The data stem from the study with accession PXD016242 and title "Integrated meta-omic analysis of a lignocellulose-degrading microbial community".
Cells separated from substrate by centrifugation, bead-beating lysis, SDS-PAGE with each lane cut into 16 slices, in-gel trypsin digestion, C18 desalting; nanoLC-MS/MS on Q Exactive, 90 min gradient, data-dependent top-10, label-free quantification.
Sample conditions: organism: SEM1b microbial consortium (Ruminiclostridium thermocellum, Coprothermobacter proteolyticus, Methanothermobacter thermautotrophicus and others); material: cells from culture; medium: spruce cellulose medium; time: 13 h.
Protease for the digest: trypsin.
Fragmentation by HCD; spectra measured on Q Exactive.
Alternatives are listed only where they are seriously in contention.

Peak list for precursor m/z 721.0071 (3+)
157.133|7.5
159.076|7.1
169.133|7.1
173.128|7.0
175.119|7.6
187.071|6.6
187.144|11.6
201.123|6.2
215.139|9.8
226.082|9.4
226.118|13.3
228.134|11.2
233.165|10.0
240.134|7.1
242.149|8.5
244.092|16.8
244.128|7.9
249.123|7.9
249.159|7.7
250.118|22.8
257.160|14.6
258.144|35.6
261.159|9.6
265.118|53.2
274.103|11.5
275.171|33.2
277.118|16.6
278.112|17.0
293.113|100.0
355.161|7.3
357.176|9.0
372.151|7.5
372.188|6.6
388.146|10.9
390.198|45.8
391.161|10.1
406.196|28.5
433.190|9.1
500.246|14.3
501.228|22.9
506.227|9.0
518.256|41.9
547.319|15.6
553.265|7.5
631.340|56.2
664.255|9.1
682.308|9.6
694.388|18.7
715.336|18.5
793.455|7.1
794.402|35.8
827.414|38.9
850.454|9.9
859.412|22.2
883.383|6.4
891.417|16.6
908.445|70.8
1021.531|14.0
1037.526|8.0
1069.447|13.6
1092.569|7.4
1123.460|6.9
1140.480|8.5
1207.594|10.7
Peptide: YEIFENSADAINYLQDQK 99%
Mods: none
Precursor mass error: -0.8 ppm
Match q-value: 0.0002
Taxon: Acetivibrio thermocellus
Neutral mass: 2159.999 Da
Annotation: {"b2": 293.113, "y7": 908.445, "y5": 631.340, "a2": 265.118, "y3": 390.198, "y4": 518.256, "y6": 794.402, "y2-NH3": 258.144, "y2": 275.171, "b3": 406.196, "y4-NH3": 501.228, "int(NY-CO)": 250.118, "precursor-NH3³⁺": 715.336, "int(NY)": 278.112, "int(EN)": 244.092, "int(FE)": 277.118, "y7-NH3": 891.417, "y2-H2O": 257.160, "y4-H2O": 500.246, "y8": 1021.531, "b9": 1069.447, "int(SAD)": 274.103, "int(IN)": 228.134, "int(NSAD)": 388.146, "y10": 1207.594, "int(FEN)": 391.161, "int(IF-CO)": 233.165, "int(IF)": 261.159, "b5": 682.308, "int(EN-H2O)": 226.082, "int(LQD)": 357.176, "b10": 1140.480, "int(LQ)": 242.149, "int(FE-CO)": 249.123, "b4": 553.265, "int(QDQ)": 372.151, "y9": 1092.569, "int(SA)": 159.076, "b10-NH3": 1123.460, "y3-H2O": 372.188, "int(AD)": 187.071, "b7": 883.383}